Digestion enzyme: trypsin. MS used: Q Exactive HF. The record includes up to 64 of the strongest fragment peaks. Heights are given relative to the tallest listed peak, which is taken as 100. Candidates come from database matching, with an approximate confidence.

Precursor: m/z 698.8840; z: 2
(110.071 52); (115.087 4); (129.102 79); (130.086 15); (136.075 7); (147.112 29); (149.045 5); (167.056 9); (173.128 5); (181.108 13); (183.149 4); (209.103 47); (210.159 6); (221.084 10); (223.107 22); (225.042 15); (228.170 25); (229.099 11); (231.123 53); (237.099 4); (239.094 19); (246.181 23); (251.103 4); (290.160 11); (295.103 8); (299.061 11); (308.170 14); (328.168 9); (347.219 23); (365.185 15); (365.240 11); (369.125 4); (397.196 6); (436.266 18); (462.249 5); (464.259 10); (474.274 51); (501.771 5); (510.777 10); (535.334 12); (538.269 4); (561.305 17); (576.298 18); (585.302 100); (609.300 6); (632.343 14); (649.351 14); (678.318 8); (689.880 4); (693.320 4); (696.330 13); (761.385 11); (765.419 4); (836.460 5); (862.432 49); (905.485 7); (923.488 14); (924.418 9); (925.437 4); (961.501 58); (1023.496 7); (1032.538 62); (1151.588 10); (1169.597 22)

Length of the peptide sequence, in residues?
Residues: 13.

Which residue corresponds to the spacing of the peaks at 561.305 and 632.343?
For a gap of 71.038, the match is alanine (A), with residue mass 71.037.

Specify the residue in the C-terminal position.
It is lysine (K).

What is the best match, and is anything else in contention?
  VKHAVTEASPMVK, 99%

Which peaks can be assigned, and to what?
585.302 is y11^2, 129.102 is y1-H2O, 1032.538 is y10, 961.501 is y9, 110.071 is imm H, 474.274 is y4, 862.432 is y8, 209.103 is int(HA), 147.112 is y1, 228.170 is b2, 347.219 is b3-H2O, 246.181 is y2, 1169.597 is y11, 576.298 is b11^2, 436.266 is b4, 561.305 is y5, 130.086 is y1-NH3, 632.343 is y6, 308.170 is int(HAV), 649.351 is y12^2, 923.488 is b9, 181.108 is int(HA-CO), 535.334 is b5, 229.099 is int(PM), 761.385 is y7, 1151.588 is b11, 510.777 is b10^2, 328.168 is int(PMV), 905.485 is b9-H2O, 210.159 is b2-H2O, 462.249 is b9^2, 836.460 is b8, 501.771 is b10-H2O^2, 765.419 is b7, 689.880 is precursor-H2O^2

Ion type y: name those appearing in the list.
y1, y2, y4, y5, y6, y7, y8, y9, y10, y11 and y12.

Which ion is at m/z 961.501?
You are looking at y9 at m/z 961.501, which corresponds to the last 9 residues (VTEASPMVK), charge 1+.